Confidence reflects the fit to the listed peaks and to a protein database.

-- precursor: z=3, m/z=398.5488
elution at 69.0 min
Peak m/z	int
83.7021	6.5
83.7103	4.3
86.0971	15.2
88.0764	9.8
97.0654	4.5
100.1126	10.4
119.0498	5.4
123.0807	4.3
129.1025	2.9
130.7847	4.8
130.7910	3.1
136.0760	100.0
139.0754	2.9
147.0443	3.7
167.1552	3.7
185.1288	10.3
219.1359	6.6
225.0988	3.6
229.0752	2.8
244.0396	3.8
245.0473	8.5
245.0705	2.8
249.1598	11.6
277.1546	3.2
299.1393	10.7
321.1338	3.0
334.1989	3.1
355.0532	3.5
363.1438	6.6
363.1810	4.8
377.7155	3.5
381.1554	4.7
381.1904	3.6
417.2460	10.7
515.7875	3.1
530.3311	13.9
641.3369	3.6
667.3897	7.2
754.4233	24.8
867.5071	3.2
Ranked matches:
1. YYLSHLERI, probability 99%
Modifications: none | Theoretical neutral mass: 1192.6241 Da | Precursor mass error: +0.4 ppm | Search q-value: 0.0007 | Source protein: Guanine nucleotide-binding protein subunit alpha-15 (GNA15, P30679) | Taxon: Homo sapiens
Peaks accounted for: 136.0760 (imm. Y), 754.4233 (y6), 86.0971 (imm. L/I), 530.3311 (y4), 249.1598 (int YL-CO), 417.2460 (y3), 299.1393 (a2), 667.3897 (y5), 225.0988 (int SH), 377.7155 (y6²⁺), 277.1546 (int YL), 867.5071 (y7), 515.7875 (y8²⁺), 334.1989 (y5²⁺)

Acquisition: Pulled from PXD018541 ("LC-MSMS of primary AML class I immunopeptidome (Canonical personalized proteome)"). In terms of species, the sample is from Homo sapiens. The sample: material: leukemic blasts; clinical group: acute myeloid leukemia; extract: MHC class I peptides. These are peptides measured without any protease digest. For these measurements the instrument was Q Exactive HF.